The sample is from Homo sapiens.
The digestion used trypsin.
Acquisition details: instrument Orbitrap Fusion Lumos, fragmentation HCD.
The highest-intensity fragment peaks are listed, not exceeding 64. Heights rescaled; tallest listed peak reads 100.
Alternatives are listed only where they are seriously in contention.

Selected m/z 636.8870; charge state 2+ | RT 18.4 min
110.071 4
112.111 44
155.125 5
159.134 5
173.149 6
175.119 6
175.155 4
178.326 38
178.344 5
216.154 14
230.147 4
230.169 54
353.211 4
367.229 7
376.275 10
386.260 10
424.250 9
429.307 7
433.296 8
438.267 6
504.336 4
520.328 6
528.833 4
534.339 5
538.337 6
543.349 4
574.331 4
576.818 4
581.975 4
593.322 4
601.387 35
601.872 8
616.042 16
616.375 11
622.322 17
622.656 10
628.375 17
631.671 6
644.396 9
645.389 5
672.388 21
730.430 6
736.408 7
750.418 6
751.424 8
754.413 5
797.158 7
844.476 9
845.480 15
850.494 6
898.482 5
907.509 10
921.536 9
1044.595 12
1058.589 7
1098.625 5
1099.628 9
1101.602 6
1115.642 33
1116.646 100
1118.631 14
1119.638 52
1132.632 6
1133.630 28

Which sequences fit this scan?
AK[+229.1629]NEPAGK[+229.1629] (99%)

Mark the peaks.
230.169,cleaved tag
601.387,y4
672.388,b4
628.375,parent-NH3++
376.275,y1
644.396,a4
844.476,y6
751.424,b5-H2O
433.296,y2
429.307,b2
730.430,y5
543.349,b3
504.336,y3

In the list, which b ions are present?
b2, b3 and b4.

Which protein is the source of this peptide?
Scaffold attachment factor B2 (SAFB2, Q14151), residues 483 to 490.

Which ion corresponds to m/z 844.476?
It is y6 at m/z 844.476: the last 6 residues (NEPAGK), charge 1+.

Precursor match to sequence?
The m/z calculates to 636.8874, so the error is -0.7 ppm.